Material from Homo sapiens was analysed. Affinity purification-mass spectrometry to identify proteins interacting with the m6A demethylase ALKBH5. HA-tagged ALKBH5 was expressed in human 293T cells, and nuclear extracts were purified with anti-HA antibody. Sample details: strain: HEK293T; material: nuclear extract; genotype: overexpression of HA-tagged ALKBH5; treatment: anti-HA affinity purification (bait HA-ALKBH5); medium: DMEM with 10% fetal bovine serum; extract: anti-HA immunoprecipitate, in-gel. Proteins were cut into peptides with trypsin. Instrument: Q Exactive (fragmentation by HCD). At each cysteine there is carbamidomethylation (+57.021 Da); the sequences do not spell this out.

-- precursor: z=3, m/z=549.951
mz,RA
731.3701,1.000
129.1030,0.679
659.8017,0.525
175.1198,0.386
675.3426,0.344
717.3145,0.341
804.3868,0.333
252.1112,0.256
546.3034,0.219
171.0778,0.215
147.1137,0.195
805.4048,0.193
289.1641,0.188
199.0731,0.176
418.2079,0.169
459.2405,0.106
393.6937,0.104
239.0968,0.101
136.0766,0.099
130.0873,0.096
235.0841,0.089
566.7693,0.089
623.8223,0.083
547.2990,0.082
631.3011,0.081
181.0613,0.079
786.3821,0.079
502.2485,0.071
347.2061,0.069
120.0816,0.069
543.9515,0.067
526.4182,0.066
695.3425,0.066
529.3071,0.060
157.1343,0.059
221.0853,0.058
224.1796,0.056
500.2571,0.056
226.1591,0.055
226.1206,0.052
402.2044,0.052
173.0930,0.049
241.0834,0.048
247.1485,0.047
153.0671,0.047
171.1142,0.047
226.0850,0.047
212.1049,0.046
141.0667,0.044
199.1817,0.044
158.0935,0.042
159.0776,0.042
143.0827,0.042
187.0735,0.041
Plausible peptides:
- RLASTSDIEEKENR | firm, 99%
Modifications: none
Share of listed intensity explained: 40%
Cleavages seen: 8 of 13
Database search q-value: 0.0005
Organism: Homo sapiens
Annotation: 175.1198: y1, 289.1641: y2, 418.2079: y3, 546.3034: y4, 675.3426: y5, 804.3868: y6, 459.2405: y7++, 529.3071: b5, 731.3701: b7, 158.0935: y1-NH3, 786.3821: y6-H2O, 393.6937: y6-H2O++, 543.9515: precursor-H2O+++